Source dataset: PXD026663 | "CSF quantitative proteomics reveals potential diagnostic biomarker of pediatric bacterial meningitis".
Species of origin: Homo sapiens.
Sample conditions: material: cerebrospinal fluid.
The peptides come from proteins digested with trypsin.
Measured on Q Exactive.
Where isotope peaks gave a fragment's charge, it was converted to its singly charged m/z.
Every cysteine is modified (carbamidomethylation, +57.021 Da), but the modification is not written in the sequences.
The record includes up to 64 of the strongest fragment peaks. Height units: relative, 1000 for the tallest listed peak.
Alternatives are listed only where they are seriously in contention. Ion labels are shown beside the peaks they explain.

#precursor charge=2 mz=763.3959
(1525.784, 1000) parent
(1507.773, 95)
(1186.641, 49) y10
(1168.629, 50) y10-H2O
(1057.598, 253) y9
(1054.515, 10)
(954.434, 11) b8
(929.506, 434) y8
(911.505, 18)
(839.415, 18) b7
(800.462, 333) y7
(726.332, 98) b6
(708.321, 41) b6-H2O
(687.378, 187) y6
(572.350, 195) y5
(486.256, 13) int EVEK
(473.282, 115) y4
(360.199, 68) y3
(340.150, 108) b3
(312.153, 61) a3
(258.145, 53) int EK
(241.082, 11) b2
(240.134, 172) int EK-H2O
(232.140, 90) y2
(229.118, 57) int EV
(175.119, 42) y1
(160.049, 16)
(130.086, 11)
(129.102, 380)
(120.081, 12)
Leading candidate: (pyro)-QEVEKELDVLQGR, probability 99%
Modified residues: cyclisation to pyroglutamate on the N-terminus
Matched intensity: 86%
Backbone bonds with an ion: 11 of 12
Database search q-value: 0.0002
Taxon: Homo sapiens
Neutral mass: 1524.777 Da
Stretches of unproven order: Q1-E2